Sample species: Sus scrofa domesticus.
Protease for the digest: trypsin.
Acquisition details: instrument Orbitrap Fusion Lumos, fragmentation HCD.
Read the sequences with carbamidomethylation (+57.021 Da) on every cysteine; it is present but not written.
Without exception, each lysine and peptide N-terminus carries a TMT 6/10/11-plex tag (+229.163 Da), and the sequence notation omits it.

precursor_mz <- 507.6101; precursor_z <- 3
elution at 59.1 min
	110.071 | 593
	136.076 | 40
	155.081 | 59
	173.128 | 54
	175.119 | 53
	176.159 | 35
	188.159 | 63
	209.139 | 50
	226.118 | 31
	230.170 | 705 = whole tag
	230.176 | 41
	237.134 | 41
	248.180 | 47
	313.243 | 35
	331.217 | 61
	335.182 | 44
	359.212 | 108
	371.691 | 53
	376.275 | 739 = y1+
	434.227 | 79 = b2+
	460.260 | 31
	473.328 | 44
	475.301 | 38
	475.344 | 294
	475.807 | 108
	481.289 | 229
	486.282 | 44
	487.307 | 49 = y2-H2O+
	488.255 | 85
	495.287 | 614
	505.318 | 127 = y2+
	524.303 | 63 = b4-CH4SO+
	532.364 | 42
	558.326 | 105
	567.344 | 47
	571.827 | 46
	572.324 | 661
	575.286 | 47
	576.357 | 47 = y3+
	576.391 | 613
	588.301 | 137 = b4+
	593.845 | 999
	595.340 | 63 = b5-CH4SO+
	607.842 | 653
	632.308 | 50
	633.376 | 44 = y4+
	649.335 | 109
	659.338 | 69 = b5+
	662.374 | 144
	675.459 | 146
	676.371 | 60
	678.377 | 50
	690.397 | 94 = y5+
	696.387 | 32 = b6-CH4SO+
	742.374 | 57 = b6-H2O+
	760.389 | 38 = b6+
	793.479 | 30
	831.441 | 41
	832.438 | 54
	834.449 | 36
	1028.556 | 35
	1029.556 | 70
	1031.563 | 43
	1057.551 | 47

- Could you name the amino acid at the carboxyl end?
  K, lysine.

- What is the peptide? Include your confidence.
  M[Oxidation]GPGATAGGAEK
Est. probability: 99%
Likely interfering peptide: EESGKPGAHVTVK, charge 4, m/z 507.30; its peaks: y2+ at 475.344 | b2+ at 488.255 | b3+ at 575.286 | y3+ at 576.391 | b4+ at 632.308 | y4+ at 675.459